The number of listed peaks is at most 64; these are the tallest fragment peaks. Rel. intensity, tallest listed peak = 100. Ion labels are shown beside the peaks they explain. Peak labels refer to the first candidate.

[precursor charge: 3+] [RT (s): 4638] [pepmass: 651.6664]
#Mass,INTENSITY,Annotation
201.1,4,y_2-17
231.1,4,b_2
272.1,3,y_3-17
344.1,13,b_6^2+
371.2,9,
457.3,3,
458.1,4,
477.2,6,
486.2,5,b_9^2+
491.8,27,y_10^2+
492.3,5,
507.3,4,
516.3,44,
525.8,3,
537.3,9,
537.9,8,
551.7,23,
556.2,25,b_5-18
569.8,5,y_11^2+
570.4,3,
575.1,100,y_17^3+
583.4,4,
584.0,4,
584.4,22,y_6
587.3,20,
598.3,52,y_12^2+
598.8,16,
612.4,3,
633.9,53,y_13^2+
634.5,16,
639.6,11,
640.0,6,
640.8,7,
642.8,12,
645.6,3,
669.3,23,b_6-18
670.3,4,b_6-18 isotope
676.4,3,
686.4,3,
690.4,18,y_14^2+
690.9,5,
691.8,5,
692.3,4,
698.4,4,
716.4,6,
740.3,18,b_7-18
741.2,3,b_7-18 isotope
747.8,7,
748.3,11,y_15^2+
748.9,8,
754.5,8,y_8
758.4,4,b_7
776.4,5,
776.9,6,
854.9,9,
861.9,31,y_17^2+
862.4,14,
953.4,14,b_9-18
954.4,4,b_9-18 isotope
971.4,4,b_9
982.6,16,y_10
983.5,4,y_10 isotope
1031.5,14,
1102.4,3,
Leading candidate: ETPMDLAGRPMVAPPTAAK
Confidence: 99%
Modifications: none; Elemental formula: C84H141N23O26S2; Calculated monoisotopic mass: 1951.9860 Da; Precursor mass error: -4.4 ppm; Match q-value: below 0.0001

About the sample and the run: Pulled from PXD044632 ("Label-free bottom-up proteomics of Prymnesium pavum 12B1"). The sample material stems from Prymnesium parvum. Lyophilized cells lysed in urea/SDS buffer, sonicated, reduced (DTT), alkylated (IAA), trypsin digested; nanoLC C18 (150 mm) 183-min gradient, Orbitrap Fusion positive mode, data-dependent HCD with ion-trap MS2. The sample: strain: 12B1; material: lyophilized cell pellet; extract: tryptic peptides (urea/SDS lysate). Digestion: trypsin. The peptide ions were fragmented by CID; the mass spectrometer was Orbitrap Fusion. Fragments were measured at unit resolution, so match them within 0.5 m/z.